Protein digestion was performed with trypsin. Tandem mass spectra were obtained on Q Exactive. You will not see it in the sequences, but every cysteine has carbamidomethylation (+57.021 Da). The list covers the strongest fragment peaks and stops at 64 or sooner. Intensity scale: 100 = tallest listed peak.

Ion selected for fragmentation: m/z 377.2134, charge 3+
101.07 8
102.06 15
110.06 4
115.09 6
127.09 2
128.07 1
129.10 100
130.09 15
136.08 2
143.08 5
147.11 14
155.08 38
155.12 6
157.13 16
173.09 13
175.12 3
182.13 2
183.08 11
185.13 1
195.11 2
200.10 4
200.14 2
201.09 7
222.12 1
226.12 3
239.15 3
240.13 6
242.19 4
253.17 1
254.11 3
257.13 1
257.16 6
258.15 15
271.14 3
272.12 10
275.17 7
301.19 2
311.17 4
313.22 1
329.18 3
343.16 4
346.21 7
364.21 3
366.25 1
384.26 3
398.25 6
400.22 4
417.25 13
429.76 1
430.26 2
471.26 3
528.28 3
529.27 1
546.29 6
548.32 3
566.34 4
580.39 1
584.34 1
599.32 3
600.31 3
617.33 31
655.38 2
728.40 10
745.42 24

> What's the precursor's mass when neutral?
It is 1128.618 Da, since (m/z − 1.00728) × 3 gives that value.

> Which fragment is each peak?
129.10 [y1-H2O+], 617.33 [y6+], 745.42 [y7+], 157.13 [int. AL-CO], 258.15 [y2-NH3+], 102.06 [a1+], 130.09 [y1-NH3+], 147.11 [y1+], 417.25 [y4+], 173.09 [a2+], 183.08 [b2-H2O+], 728.40 [y7-NH3+], 272.12 [b3+], 101.07 [imm Q], 201.09 [b2+], 346.21 [y3+], 275.17 [y2+], 546.29 [y5+], 115.09 [int. AA-CO], 257.16 [y2-H2O+], 143.08 [int. AA], 343.16 [int. AEAA], 566.34 [b6-H2O+], 200.10 [int. AQ], 400.22 [y4-NH3+], 242.19 [int. LK], 271.14 [int. AAQ], 599.32 [y6-H2O+], 528.28 [y5-H2O+], 329.18 [y3-NH3+], 254.11 [b3-H2O+], 384.26 [int. AALK], 364.21 [y7-H2O++], 200.14 [int. KA], 313.22 [int. ALK], 185.13 [int. AL], 429.76 [y8++], 584.34 [b6+]

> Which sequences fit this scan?
EAALKAEAAQK (99%)

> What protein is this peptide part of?
Ion-translocating oxidoreductase complex subunit E (rnfE, A0AA87NNU9, Treponema medium), residues 226 to 236.

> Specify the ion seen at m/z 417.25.
m/z 417.25 is y4+: the last 4 residues (AAQK), charge 1+.

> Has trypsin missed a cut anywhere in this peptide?
1 missed, following K5.

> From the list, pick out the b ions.
b2, b3 and b6.